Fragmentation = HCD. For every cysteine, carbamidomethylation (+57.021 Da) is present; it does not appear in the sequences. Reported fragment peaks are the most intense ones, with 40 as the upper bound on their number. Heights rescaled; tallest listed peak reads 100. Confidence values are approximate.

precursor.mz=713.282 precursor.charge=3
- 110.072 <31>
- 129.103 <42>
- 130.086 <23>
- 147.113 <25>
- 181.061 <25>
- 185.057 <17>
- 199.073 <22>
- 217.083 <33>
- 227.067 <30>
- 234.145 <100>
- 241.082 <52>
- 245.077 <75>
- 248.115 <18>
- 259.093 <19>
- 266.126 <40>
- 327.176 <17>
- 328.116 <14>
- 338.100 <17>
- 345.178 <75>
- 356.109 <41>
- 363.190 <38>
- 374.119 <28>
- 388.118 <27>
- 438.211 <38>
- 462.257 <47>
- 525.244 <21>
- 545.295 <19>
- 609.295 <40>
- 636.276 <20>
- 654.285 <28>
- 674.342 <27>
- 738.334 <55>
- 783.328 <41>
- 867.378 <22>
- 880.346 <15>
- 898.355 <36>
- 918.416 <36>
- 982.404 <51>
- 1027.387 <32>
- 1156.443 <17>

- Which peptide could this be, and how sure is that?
  ATHQSEEDEEDEEM(+15.99)VESK (near certain)

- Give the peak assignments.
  [(110.072, "H immonium"), (129.103, "y1-18"), (130.086, "y1-17"), (147.113, "y1"), (199.073, "int SE-18"), (217.083, "int SE"), (227.067, "int ED-18"), (234.145, "y2"), (241.082, "int EE-18"), (245.077, "int ED"), (259.093, "int EE"), (266.126, "int HQ"), (345.178, "y3-18"), (356.109, "int EED-18"), (363.190, "y3"), (374.119, "int EED"), (438.211, "b4"), (462.257, "y4"), (525.244, "b5"), (545.295, "y5-64"), (609.295, "y5"), (636.276, "b6-18"), (654.285, "b6"), (674.342, "y6-64"), (738.334, "y6"), (783.328, "b7"), (867.378, "y7"), (880.346, "b8-18"), (898.355, "b8"), (982.404, "y8"), (1156.443, "b10")]

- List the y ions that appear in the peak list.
  y1, y2, y3, y4, y5, y6, y7 and y8.

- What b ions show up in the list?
  b4, b5, b6, b7, b8 and b10.